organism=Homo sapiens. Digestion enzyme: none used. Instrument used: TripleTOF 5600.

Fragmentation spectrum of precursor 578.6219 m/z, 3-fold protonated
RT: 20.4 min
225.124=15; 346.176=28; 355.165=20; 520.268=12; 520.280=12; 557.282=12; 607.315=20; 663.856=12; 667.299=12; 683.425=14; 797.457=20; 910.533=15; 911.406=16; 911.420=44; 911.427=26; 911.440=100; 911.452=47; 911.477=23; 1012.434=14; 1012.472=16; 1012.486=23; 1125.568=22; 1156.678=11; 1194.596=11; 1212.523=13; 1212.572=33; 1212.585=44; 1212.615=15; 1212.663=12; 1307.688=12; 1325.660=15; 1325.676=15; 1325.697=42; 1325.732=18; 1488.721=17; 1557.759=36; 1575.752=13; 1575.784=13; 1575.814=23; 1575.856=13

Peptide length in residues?
15 residues long.

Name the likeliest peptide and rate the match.
ASSYLSLTPEQWKSH - confident

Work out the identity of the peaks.
internal PEQ (355.165) | y4 (557.282) | y7 (911.440) | y8 (1012.486) | y9 (1125.568) | y10-H2O (1194.596) | y10 (1212.615) | y11-H2O (1307.688) | y11 (1325.676) | y13-H2O (1557.759) | y13 (1575.784)